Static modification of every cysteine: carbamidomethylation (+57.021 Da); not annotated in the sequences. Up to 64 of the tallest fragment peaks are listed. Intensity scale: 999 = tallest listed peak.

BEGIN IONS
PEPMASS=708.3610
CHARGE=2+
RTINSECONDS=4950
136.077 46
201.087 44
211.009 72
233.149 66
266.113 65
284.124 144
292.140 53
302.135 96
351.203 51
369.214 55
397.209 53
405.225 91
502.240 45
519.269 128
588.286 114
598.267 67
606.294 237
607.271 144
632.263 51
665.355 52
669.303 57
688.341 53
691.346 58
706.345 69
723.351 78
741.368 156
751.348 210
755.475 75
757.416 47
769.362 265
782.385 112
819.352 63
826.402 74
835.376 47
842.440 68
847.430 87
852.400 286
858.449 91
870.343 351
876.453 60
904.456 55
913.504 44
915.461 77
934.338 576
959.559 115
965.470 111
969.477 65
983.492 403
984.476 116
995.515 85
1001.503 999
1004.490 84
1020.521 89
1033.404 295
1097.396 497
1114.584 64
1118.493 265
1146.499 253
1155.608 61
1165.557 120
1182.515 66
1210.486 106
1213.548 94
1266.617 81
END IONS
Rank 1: EATIPGHLNSYTI (prob. 0.99)
Mods: none
Chemical formula: C63H98N16O21
Precursor error: -1.3 ppm
Share of listed intensity explained: 37%
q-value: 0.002
Source protein: Fibronectin (FN1, P02751)
Observed mass: 1414.707 Da
Termini: one end was not made by the enzyme
Fragment assignments: y_2 = 233.149, y_7 = 847.430, y_8 = 904.456, y_9 = 1001.503, y_10 = 1114.584, b_2 = 201.087, b_3 = 302.135, b_7 = 706.345, y_9-18 = 983.492, y_9-17 = 984.476, b_3-18 = 284.124, b_4-18 = 397.209, b_7-18 = 688.341, b_9-18 = 915.461, b_10-17^2 = 502.240, b_11-18 = 1165.557, b_12-18 = 1266.617, internal PGH = 292.140, internal TIPG = 369.214, internal IPGH = 405.225, internal PGHLN = 519.269, internal PGHLNS = 606.294, imm Y = 136.077

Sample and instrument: Sample source (organism): Homo sapiens. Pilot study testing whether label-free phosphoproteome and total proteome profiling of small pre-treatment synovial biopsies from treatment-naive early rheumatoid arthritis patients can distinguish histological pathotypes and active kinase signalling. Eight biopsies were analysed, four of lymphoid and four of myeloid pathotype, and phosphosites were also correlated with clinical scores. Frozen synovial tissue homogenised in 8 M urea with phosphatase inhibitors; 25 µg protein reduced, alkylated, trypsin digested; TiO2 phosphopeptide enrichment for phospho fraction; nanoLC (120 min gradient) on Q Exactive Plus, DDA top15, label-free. Recorded for this sample: material: synovial tissue biopsy; clinical group: rheumatoid arthritis, lymphoid pathotype; treatment: none (treatment-naive); extract: total proteome. The digesting enzyme was trypsin.